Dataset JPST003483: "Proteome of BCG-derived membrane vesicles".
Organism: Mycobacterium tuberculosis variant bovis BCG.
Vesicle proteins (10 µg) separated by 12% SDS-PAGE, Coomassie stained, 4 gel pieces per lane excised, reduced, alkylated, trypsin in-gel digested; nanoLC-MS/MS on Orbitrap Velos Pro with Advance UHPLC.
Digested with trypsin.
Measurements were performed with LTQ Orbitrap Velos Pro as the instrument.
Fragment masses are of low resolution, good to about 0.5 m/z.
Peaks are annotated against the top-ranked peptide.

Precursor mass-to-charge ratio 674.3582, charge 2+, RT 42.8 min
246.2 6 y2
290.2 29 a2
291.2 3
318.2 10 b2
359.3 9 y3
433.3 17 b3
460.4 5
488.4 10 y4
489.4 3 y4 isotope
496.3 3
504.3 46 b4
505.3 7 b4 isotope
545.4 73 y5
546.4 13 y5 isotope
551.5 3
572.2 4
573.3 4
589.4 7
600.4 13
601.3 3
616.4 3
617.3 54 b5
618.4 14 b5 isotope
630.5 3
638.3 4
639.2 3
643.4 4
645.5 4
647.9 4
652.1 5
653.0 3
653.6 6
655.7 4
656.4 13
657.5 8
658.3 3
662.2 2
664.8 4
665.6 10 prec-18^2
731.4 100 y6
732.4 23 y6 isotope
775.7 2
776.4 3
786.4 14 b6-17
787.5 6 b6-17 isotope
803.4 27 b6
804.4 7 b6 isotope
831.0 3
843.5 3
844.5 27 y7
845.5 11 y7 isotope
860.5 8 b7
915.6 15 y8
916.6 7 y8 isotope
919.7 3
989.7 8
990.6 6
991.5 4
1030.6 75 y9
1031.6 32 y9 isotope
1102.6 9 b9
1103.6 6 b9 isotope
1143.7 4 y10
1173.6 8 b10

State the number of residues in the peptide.
11 residues.

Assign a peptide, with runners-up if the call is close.
(+57.02)-FLDALWGEIAR (strong, 90%)

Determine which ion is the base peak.
The annotation at m/z 731.4 is y6, which stands for the last 6 residues (WGEIAR), charge 1+.

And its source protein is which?
ESX-5 secretion system protein EccC5 (eccC5, P9WNA5), residues 564 to 574.

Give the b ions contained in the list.
b2, b3, b4, b5, b6, b7, b9 and b10.

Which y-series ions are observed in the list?
y2, y3, y4, y5, y6, y7, y8, y9 and y10.